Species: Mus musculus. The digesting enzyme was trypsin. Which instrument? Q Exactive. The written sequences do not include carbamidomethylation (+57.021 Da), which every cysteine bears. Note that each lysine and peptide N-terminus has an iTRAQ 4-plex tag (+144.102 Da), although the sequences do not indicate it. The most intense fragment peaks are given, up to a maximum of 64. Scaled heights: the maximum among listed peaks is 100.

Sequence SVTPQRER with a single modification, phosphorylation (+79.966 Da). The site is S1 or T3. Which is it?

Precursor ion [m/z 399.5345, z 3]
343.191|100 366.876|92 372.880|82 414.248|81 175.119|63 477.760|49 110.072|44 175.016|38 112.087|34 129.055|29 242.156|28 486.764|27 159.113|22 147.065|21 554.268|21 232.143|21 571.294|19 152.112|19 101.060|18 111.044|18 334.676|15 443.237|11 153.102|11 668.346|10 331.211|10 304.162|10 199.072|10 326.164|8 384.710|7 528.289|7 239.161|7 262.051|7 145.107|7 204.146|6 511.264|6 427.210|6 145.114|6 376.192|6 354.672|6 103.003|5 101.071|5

Looking at b(1) at 232.143 and b(2) at 331.211, the match is with T3, not with S1. Position of the modification: T3. Written out: SVT[Phospho]PQRER.

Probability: 99%
Identified fragments: {"101.071": "immonium Q", "112.087": "immonium R-NH3", "175.119": "y(1)", "204.146": "a(1)", "232.143": "b(1)", "304.162": "y(2)", "331.211": "b(2)", "334.676": "y(5)-NH3^2", "343.191": "y(5)^2", "366.876": "precursor-H3PO4^3", "384.710": "y(6)-H3PO4^2", "414.248": "b(3)-H3PO4", "443.237": "y(3)-NH3", "511.264": "internal PQRE", "571.294": "y(4)-NH3", "668.346": "y(5)-NH3"}